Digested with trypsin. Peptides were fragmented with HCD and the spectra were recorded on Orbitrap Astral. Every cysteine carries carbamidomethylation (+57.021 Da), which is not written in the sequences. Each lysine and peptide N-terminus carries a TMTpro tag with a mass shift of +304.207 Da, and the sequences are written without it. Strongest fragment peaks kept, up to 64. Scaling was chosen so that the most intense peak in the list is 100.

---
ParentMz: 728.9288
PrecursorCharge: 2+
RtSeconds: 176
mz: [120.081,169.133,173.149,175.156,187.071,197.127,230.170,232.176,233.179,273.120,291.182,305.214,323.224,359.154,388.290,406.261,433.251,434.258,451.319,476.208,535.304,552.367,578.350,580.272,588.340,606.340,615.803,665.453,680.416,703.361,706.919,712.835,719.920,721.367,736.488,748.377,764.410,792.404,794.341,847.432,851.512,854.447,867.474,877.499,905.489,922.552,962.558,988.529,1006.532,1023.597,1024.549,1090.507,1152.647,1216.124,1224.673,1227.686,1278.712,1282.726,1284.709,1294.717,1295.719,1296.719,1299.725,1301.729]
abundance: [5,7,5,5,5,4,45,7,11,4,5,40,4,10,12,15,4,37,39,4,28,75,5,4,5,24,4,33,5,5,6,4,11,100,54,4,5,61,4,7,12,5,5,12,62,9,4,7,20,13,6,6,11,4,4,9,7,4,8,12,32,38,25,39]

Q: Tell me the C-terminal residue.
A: Lysine, written K.

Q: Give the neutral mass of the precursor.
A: The calculation (m/z − 1.00728) × 2 returns 1455.843 Da.

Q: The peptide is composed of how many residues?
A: The peptide is 8 residues long.

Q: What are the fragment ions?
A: int. AD 187.07, tag ion 305.21, int. TADA 359.15, a1 406.26, b1 434.26, y1 451.32, b2 535.30, y2 552.37, a3 578.35, b3 606.34, y3 665.45, b4-H2O 703.36, precursor-H2O 2+ 719.92, b4 721.37, y4 736.49, a5 764.41, b5 792.40, y5 851.51, a6 877.50, b6 905.49, y6 922.55, b7-H2O 988.53, b7 1006.53, y7 1023.60

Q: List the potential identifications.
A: {"ETADAITK": "near certain, 99%"}